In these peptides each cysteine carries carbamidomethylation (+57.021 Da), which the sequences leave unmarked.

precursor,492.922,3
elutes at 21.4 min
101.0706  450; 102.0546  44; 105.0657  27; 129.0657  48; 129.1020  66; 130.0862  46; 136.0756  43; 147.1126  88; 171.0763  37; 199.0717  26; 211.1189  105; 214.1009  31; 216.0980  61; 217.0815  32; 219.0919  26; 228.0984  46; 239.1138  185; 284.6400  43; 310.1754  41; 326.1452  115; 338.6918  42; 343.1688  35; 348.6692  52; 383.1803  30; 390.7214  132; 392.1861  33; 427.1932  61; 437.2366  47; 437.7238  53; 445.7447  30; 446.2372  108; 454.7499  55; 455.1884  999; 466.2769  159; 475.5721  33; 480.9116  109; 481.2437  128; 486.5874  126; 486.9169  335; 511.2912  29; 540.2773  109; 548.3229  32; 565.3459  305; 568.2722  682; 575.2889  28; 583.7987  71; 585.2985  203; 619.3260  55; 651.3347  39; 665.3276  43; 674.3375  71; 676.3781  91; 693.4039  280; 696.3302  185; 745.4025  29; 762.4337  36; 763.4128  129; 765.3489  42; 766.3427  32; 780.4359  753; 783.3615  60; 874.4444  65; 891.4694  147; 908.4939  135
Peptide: (pyro)-QQSELQSQVRYK - secure, 99%
Theoretical neutral mass: 1475.7369 Da | Matched intensity: 49% | Backbone bonds with an ion: 9 of 11 | Protein: LIM and SH3 domain protein 1 (LASP1, Q14847) | Species: Homo sapiens | Stretches of unproven order: Q1-Q2, S3-E4
Labelled peaks:
101.0706  450 imm. Q; 102.0546  44 imm. E; 105.0657  27 unknown; 129.0657  48 unknown; 129.1020  66 y1-H2O; 130.0862  46 y1-NH3; 136.0756  43 imm. Y; 147.1126  88 y1; 171.0763  37 unknown; 199.0717  26 internal SE-H2O; 211.1189  105 unknown; 214.1009  31 unknown; 216.0980  61 internal QS; 217.0815  32 internal SE; 219.0919  26 unknown; 228.0984  46 unknown; 239.1138  185 unknown; 284.6400  43 unknown; 310.1754  41 y2; 326.1452  115 unknown; 338.6918  42 y5-NH3^2; 343.1688  35 unknown; 348.6692  52 unknown; 383.1803  30 unknown; 390.7214  132 y6^2; 392.1861  33 unknown; 427.1932  61 unknown; 437.2366  47 unknown; 437.7238  53 unknown; 445.7447  30 y7-H2O^2; 446.2372  108 y7-NH3^2; 454.7499  55 y7^2; 455.1884  999 unknown; 466.2769  159 y3; 475.5721  33 unknown; 480.9116  109 unknown; 481.2437  128 unknown; 486.5874  126 unknown; 486.9169  335 parent-H2O^3; 511.2912  29 y8^2; 540.2773  109 unknown; 548.3229  32 y4-NH3; 565.3459  305 y4; 568.2722  682 unknown; 575.2889  28 b10-H2O^2; 583.7987  71 unknown; 585.2985  203 unknown; 619.3260  55 y10^2; 651.3347  39 unknown; 665.3276  43 unknown; 674.3375  71 unknown; 676.3781  91 y5-NH3; 693.4039  280 y5; 696.3302  185 unknown; 745.4025  29 unknown; 762.4337  36 unknown; 763.4128  129 y6-NH3; 765.3489  42 unknown; 766.3427  32 b7-H2O; 780.4359  753 y6; 783.3615  60 unknown; 874.4444  65 unknown; 891.4694  147 y7-NH3; 908.4939  135 y7

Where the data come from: The sample was taken from Homo sapiens. Digestion: trypsin. Fragmentation mode: HCD.